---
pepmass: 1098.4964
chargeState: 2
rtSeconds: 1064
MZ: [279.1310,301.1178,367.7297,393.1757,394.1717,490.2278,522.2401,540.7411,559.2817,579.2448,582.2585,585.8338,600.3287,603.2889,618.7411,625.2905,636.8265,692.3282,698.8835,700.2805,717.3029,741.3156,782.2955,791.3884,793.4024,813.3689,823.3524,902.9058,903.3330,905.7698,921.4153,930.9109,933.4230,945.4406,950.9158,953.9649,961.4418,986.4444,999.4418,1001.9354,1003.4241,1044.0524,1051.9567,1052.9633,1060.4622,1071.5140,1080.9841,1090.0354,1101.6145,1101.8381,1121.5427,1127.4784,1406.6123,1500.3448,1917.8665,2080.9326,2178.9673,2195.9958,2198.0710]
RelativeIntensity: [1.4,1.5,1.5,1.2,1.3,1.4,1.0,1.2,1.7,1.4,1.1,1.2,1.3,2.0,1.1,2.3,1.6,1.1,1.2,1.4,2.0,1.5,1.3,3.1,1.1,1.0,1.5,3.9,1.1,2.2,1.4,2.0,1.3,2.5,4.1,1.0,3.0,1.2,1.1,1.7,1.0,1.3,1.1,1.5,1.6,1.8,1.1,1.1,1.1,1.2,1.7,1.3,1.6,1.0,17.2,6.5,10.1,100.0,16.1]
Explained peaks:
279.1310 → y2 +PY
393.1757 → y3 +N
579.2448 → y4 +W
813.3689 → y6 +YA
692.3282 → b7
791.3884 → b8 +V
1121.5427 → b11 +SDK
1917.8665 → b17
559.2817 → b6-H2O
950.9158 → b17-NH3++
999.4418 → b18-NH3++
2195.9958 → parent
Match: LSYGGVDVSDKFDYAWNPY
Reliability: 90%
Mods: none; Precursor mass error: -3.0 ppm; Intensity explained: 58%; Bonds covered: 7 of 18; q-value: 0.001; Neutral mass: 2194.978 Da

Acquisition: Protease for the digest: trypsin. MS instrument: timsTOF Pro | fragmentation: CID.